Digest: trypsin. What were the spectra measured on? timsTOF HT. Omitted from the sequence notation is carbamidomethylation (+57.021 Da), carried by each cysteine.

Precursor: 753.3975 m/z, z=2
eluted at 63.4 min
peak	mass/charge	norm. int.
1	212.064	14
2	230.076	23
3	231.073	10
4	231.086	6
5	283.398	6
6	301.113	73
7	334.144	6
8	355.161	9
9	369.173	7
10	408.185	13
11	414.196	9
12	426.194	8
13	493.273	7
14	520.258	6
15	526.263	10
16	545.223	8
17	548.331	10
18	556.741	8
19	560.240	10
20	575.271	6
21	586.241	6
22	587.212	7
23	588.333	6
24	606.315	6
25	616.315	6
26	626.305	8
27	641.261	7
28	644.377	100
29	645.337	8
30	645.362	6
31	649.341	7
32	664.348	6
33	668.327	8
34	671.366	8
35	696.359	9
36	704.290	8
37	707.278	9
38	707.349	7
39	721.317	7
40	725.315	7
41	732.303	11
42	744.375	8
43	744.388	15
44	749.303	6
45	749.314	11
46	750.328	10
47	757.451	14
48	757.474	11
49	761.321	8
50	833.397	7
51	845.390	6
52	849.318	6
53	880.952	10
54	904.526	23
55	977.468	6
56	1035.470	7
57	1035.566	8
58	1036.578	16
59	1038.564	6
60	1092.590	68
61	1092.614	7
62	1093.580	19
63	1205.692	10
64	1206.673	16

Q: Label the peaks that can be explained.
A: {"y6": 644.377, "y8 +FI": 904.526, "y9 +M": 1035.566, "y10 +G": 1092.590, "b2 +DN": 230.076, "b3 +A": 301.113, "b4 +I": 414.196, "b2-H2O": 212.064, "b7-NH3": 732.303, "b8-NH3": 845.390, "parent-H2O++": 744.388}

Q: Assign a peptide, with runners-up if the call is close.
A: DNAIGMFIPGMVIK
Reliability: secure

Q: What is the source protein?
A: DUF11 domain-containing protein (NEF87_004105, A0ABY6HWE5), residues 601 to 614.

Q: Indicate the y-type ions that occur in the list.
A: y6, y8, y9 and y10.

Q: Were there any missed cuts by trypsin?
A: None.